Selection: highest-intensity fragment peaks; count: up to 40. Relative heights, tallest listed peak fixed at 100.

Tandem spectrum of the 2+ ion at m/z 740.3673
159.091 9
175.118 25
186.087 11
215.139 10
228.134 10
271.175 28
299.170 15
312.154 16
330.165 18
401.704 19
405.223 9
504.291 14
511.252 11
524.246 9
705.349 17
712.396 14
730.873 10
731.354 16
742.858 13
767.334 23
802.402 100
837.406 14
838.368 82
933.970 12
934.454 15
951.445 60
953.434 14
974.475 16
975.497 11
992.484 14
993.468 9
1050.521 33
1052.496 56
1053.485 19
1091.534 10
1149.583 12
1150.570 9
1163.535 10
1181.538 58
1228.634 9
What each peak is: -
Sequence: no peptide assigned
Neutral mass: 1478.720 Da

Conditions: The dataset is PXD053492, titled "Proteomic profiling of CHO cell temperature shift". The sample was sourced from Cricetulus griseus. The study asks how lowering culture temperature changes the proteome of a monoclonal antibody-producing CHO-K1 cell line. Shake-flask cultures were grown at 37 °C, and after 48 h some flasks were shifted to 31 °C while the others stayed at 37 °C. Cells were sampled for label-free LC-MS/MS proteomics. Sample conditions: strain: CHO-K1 (monoclonal antibody producing); material: cells; medium: SFM-II; treatment: temperature shift to 31 °C. Digestion of the proteins employed trypsin. Mass spectrometer Orbitrap Eclipse, fragmentation HCD.